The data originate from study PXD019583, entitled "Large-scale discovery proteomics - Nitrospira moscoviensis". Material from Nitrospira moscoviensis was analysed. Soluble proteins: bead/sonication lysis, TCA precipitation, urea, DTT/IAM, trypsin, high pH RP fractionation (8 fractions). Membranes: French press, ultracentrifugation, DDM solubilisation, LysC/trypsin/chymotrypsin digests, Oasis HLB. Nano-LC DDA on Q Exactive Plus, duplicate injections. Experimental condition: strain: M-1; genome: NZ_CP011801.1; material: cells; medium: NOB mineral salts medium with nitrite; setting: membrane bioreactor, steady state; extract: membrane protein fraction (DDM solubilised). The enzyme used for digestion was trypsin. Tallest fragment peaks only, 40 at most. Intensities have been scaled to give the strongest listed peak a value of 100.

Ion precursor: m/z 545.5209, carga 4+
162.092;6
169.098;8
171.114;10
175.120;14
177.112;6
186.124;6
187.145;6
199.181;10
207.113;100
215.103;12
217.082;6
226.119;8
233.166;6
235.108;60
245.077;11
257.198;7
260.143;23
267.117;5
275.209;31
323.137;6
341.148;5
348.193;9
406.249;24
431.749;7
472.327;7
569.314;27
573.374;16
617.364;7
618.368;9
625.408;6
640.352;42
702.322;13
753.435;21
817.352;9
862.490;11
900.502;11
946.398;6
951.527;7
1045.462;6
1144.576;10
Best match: YAVDNKMNVDEFLAYMKK
Estimated confidence: highly likely
Modifications: none
Molecular formula: C98H151N23O29S2
Calculated mass: 2178.0489 Da
Matched intensity: 68%
Bond coverage: 8 of 17
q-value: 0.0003
Species: Nitrospira moscoviensis
Precursor neutral mass: 2178.054 Da
Order taken from the database: Y1-A2, V3-V9, D10-E11
Identified fragments:
a2: 207.11
b2: 235.11
y5: 640.35
y2: 275.21
y4: 569.31
y3: 406.25
KM internal: 260.14
y6: 753.44
VD internal: 215.10
DE internal: 245.08
y7: 900.50
y9: 1144.58
AV internal: 171.11
LAY internal: 348.19
y2-H2O: 257.20
DE-CO internal: 217.08